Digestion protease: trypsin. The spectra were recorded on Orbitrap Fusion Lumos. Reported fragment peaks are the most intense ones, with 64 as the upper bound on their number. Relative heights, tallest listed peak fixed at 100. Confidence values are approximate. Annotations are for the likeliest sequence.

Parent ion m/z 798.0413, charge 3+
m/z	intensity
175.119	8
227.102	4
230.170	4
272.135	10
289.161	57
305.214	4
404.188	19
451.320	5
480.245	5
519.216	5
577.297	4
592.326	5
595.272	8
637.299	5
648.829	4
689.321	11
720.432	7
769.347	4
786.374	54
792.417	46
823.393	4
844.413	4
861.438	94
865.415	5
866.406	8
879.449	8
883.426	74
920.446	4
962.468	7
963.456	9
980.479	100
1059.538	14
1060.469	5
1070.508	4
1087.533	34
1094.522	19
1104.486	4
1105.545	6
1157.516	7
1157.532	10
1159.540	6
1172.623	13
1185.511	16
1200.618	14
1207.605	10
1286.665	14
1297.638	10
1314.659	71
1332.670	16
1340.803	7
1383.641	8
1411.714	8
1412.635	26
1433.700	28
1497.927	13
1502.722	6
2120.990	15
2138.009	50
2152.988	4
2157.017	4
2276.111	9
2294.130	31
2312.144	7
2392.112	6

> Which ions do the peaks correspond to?
y9	980.479
b5-98	861.438
y8	883.426
b9-98	1314.659
y2	289.161
y7	786.374
b4	792.417
b7-98	1087.533
y13	1433.700
b9	1412.635
y10	1094.522
y3	404.188
b7	1185.511
b8-98	1200.618
y6	689.321
y11	1207.605
y2-17	272.135
y9-17	963.456
b10-98	1411.714
y8-17	866.406
y1	175.119
internal PPGIDD	595.272
a7	1157.516
y9-18	962.468
y14-98	1502.722
parent	2392.112
internal PPGID	480.245
y8-18	865.415
y4	519.216
internal PE	227.102
intact tag	305.214
internal PPPGID	577.297
y7-17	769.347

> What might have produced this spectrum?
[TMTpro]-SREDS[Phospho]PELNPPPGIDDNR
ID confidence: 99%

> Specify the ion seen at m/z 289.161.
m/z 289.161 is identified as y2, representing the last 2 residues (NR), charge 1+.

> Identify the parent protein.
Histone-lysine N-methyltransferase 2A (Kmt2a, P55200), residues 1856 to 1873.